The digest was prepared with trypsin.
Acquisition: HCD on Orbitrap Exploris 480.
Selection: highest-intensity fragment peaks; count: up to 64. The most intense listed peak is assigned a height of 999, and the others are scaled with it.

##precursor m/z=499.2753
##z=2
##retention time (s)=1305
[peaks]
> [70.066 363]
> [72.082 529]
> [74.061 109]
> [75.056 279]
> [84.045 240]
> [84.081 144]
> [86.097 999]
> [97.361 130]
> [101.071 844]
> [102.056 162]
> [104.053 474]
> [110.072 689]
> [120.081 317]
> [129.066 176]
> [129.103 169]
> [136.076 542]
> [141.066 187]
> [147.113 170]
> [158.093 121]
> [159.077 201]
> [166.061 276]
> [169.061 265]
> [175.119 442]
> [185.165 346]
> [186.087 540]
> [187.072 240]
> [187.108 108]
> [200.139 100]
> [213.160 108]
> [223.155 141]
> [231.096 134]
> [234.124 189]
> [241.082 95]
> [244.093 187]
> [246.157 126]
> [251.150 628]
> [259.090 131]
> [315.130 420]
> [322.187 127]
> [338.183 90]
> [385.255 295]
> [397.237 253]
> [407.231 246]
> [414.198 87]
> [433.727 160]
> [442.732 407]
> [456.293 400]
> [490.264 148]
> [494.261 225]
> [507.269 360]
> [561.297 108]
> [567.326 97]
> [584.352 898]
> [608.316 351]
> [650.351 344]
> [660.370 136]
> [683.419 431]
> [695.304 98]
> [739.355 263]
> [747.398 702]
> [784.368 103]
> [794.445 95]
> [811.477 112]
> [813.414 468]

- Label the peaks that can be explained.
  [(175.119, "y1"), (385.255, "y3"), (456.293, "y4"), (584.352, "y5"), (683.419, "y6"), (811.477, "y7"), (187.072, "b2"), (315.130, "b3"), (414.198, "b4"), (158.093, "y1-NH3"), (567.326, "y5-NH3"), (794.445, "y7-NH3"), (169.061, "b2-H2O"), (159.077, "a2"), (490.264, "precursor-H2O(2+)"), (70.066, "imm P"), (72.082, "imm V"), (84.045, "imm Q-NH3"), (86.097, "imm L/I"), (101.071, "imm Q")]

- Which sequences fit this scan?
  {"ADQVQAPIR": "secure, 99%"}
Looks chimeric with: GQYGVSPYK/2 at m/z 499.75, with y1 147.113, b2 186.087, y3 407.231, y4 494.261, y6 650.351, y7 813.414